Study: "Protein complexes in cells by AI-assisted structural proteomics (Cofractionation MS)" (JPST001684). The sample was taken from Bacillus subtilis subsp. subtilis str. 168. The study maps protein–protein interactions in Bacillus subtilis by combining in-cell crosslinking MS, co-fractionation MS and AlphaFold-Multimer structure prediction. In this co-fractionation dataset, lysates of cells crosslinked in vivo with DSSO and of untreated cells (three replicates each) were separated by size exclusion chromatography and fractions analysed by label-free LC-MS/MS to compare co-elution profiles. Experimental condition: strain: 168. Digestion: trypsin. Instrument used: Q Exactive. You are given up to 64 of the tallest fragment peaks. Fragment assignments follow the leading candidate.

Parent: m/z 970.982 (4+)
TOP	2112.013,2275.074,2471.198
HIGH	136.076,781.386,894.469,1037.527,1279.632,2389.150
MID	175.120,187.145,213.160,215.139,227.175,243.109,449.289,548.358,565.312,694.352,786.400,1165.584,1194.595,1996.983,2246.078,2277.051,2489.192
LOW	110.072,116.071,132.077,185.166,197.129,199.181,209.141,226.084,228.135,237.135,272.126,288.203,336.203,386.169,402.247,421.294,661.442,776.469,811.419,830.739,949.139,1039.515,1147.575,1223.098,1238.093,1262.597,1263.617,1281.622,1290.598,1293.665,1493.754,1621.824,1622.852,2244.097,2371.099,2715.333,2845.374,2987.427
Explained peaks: 175.120 is y1 +R; 288.203 is y2 +L; 402.247 is y3 +N; 565.312 is y4 +Y; 694.352 is y5 +E; 781.386 is y6 +S; 894.469 is y7 +L; 213.160 is b2 +VI; 449.289 is b4 +VH; 548.358 is b5 +V; 661.442 is b6 +I; 776.469 is b7 +D; 811.419 is b15++; 185.166 is a2; 421.294 is a4; 336.203 is internal VHV; 110.072 is imm(H); 136.076 is imm(Y)
Peptide call: VIVHVIDMSGLEGRDPYEDYLTINQELSEYNLR [0.90]
Modifications: none; Intensity explained: 33%; Backbone bonds with an ion: 13 of 32; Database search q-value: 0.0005; Neutral mass: 3879.899 Da